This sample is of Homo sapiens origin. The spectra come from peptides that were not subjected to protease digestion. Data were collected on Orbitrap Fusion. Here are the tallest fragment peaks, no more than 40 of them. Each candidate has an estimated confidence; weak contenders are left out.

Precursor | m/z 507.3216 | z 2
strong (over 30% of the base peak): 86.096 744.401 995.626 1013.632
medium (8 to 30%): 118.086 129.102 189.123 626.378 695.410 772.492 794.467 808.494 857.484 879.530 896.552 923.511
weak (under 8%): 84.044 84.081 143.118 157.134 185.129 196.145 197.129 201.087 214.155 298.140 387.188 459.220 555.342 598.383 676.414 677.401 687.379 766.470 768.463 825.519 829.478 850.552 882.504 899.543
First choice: QLTQKLLAV
ID confidence: fairly confident
Monoisotopic mass: 1012.6281 Da | Precursor mass error: +0.6 ppm | Bond coverage: 3 of 8 | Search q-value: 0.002 | From protein: Exportin-2 (CSE1L, P55060) | Position in protein: 597-605 | Protein's organism: Homo sapiens
Matched peaks: {"y1": 118.086, "y2": 189.123, "y7": 772.492, "b7": 825.519, "b8": 896.552, "b6-NH3": 695.410, "b7-NH3": 808.494, "b8-NH3": 879.530, "a2": 214.155, "parent": 1013.632, "imm. Q-NH3": 84.044, "imm. K-NH3": 84.081, "imm. L/I": 86.096}
Probably mixed in: RVLWAPAEA, charge 2, m/z 506.78; its peaks: y4 387.188, b4 555.342, b5 626.378, b7 794.467, b8 923.511